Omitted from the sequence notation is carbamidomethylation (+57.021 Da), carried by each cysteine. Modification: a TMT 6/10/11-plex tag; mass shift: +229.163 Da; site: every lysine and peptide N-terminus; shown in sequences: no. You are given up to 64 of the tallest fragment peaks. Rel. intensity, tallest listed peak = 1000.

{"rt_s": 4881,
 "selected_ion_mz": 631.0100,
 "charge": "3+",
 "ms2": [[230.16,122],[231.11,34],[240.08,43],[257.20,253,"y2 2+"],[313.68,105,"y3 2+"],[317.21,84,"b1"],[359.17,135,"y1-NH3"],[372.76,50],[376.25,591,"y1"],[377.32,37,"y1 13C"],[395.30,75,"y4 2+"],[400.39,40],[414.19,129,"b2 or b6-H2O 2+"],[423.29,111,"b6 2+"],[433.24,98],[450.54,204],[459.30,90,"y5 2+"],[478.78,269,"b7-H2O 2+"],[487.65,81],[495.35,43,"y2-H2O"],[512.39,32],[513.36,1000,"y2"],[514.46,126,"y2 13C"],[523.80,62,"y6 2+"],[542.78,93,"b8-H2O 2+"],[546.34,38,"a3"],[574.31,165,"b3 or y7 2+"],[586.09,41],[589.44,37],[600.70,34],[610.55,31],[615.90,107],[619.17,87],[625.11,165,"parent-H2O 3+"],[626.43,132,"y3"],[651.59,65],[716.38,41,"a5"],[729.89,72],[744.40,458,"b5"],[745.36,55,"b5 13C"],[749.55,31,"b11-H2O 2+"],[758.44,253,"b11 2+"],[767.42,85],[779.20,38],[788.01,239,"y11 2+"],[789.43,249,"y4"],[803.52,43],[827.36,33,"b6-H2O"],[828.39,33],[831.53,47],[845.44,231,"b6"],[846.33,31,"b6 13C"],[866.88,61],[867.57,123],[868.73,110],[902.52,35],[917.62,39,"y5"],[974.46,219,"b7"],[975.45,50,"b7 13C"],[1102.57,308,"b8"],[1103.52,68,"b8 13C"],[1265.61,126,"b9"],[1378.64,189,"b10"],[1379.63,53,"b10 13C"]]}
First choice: SPCGLTEQYLHK (confidence 0.99)
Modifications: only the fixed ones
Elemental formula: C78[13C]8H137N19[15N]2O24S
Precursor mass error: +0.3 ppm
Explained intensity: 78%
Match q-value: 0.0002
Neutral mass: 1890.008 Da
Residues the ladder does not order: P2-L5

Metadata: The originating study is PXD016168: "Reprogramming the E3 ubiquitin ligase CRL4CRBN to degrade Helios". The biological material was derived from Homo sapiens. Sample details: run type: fraction series; strain: Jurkat; material: cells; health: T-cell acute lymphoblastic leukemia cell line; time: 4 hours; tmt channels: vehicle (DMSO) x3, ALV1 1 µM, ALV2 1 µM; fraction: 7. Digestion protease: trypsin. Tandem mass spectra were obtained on Orbitrap Fusion Lumos by means of CID fragmentation. MS2 resolution: low (0.5 m/z tolerance).